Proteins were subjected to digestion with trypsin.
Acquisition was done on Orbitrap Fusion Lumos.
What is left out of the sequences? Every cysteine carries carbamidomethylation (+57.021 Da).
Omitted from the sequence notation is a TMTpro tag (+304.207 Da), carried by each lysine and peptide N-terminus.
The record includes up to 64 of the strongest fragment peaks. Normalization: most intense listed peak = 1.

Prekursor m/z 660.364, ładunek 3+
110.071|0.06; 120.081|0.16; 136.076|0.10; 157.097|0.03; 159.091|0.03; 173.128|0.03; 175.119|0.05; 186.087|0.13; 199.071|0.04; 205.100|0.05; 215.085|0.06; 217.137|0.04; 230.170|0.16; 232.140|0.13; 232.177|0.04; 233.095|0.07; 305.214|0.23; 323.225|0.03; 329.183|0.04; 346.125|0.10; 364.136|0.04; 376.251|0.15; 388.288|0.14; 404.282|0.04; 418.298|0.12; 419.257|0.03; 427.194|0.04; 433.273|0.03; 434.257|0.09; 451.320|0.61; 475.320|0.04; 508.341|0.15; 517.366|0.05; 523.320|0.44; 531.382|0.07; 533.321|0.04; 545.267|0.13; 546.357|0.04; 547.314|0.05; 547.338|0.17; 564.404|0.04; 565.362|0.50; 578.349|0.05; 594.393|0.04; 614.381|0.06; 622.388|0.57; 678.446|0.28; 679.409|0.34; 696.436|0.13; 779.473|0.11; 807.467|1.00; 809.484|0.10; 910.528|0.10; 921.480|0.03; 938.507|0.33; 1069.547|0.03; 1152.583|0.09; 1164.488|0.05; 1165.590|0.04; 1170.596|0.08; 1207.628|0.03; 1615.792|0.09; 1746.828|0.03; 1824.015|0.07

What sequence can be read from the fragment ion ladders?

Precursor (3+) at m/z 660.364: neutral mass 1978.070 Da.

We read the y series from the C-terminus, starting from water plus a proton (19.018):
y1 451.320: +432.302 = K(+304.21)
y2 565.362: +114.042 = N
y3 678.446: +113.084 = L/I
y4 809.484: +131.038 = M
y5 910.528: +101.044 = T
From the end of the y ladder to the whole peptide (MH+): 1068.55 = a gap, not read here

b fragments, read from the N-terminus, starting with one proton (1.007):
b1 376.251: +375.244 = A with the terminal +304.21
b2 523.320: +147.069 = F
b3 622.388: +99.068 = V
b4 679.409: +57.021 = G
b5 807.467: +128.058 = Q
b6 938.507: +131.040 = M
b7 1069.547: +131.040 = M
b8 1170.596: +101.049 = T

Match = AFVGQMMTMLNK, mass (calc.) = 1978.070 Da. The ladders do not distinguish L from I.

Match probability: 0.99
Fragment ions: 451.320 [y1], 565.362 [y2], 678.446 [y3], 809.484 [y4], 910.528 [y5], 376.251 [b1], 523.320 [b2], 622.388 [b3], 679.409 [b4], 807.467 [b5], 938.507 [b6], 1069.547 [b7], 1170.596 [b8], 921.480 [b6-NH3], 1152.583 [b8-H2O], 594.393 [a3], 779.473 [a5], 157.097 [internal-VG], 186.087 [internal-GQ], 205.100 [internal-MT-CO], 215.085 [internal-MT-H2O], 233.095 [internal-MT], 346.125 [internal-MMT-H2O], 364.136 [internal-MMT], 120.081 [immonium F], 305.214 [intact tag]